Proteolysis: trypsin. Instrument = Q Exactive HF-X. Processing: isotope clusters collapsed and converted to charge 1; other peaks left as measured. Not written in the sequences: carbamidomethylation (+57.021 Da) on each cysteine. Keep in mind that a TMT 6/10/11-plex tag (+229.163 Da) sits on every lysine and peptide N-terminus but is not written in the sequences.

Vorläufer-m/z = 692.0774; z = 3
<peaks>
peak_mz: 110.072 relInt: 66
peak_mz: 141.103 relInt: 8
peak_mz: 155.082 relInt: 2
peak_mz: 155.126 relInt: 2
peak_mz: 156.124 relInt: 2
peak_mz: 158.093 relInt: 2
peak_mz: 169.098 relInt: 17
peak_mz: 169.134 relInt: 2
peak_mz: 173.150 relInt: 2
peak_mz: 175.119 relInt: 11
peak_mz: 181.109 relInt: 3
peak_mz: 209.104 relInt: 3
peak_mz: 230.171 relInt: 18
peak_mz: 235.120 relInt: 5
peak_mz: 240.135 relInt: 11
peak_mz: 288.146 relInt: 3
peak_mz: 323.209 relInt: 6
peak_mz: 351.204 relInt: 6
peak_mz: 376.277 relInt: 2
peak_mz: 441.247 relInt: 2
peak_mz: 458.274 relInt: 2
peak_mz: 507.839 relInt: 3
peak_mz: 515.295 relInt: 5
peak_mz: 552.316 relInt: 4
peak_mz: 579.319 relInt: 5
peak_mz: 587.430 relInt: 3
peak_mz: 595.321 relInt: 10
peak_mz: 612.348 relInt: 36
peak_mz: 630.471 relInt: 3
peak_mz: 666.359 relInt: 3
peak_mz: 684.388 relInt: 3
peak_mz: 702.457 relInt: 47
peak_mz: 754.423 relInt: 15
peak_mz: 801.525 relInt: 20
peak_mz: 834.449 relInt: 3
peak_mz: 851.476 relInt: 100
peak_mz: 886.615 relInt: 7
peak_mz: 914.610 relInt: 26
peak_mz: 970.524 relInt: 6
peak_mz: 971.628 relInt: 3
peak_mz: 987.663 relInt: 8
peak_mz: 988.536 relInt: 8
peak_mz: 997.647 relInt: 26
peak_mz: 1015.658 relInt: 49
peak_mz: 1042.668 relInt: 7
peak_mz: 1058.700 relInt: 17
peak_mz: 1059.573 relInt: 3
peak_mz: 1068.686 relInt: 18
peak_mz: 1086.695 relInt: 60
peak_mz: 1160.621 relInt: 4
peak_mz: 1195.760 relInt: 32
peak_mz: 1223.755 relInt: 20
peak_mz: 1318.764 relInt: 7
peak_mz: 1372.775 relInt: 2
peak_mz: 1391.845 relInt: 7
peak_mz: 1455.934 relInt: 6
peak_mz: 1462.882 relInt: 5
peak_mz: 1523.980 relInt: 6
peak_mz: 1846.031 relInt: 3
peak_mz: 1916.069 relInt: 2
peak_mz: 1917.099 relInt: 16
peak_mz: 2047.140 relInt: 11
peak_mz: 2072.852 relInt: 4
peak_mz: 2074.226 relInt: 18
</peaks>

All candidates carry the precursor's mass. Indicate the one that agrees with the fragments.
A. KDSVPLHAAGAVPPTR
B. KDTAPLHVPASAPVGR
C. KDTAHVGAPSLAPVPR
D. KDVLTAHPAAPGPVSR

The answer is D. b and y ions that find a matching peak: 4 for A, 6 for B, 4 for C and 19 for D.

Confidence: 0.99
Interpreted peaks: 110.072: imm H; 141.103: int(PA-CO); 155.082: int(PG); 158.093: y1-NH3; 169.098: int(PA); 175.119: y1; 181.109: int(AH-CO); 209.104: int(AH); 230.171: intact tag; 235.120: int(HP); 240.135: int(PAA); 351.204: int(PGPV); 441.247: y4-NH3; 458.274: y4; 515.295: y5; 587.430: b1; 595.321: y6-NH3; 612.348: y6; 666.359: y7-NH3; 702.457: b2; 754.423: y8; 801.525: b3; 834.449: y9-NH3; 851.476: y9; 886.615: a4; 914.610: b4; 970.524: y10-H2O; 987.663: a5; 988.536: y10; 997.647: b5-H2O; 1015.658: b5; 1058.700: a6; 1059.573: y11; 1068.686: b6-H2O; 1086.695: b6; 1160.621: y12; 1195.760: a7; 1223.755: b7; 1372.775: y14; 1391.845: b9; 1462.882: b10; 2074.226: parent